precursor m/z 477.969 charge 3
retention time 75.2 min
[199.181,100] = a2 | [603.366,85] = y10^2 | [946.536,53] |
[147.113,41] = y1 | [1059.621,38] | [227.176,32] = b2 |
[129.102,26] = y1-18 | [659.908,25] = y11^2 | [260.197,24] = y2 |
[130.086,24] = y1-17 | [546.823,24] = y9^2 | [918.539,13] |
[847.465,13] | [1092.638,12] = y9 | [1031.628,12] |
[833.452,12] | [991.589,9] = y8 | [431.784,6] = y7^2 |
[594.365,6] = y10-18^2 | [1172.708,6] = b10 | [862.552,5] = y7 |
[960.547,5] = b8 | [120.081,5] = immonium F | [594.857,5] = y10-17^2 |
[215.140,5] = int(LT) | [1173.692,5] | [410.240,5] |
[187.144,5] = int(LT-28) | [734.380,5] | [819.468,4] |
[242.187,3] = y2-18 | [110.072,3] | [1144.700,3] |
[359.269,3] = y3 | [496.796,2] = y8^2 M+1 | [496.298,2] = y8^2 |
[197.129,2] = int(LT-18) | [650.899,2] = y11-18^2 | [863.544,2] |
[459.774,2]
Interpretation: LLLTEFRSLVIK, 99%
Formula: C68H118N16O17
Theoretical neutral mass: 1430.8861 Da
Cleavages seen: 9 of 11
Source protein: Nibrin (NBN, O60934)
Taxon: Homo sapiens

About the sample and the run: The sample was obtained from Homo sapiens. Digestion protease: trypsin. Ions fragmented via HCD.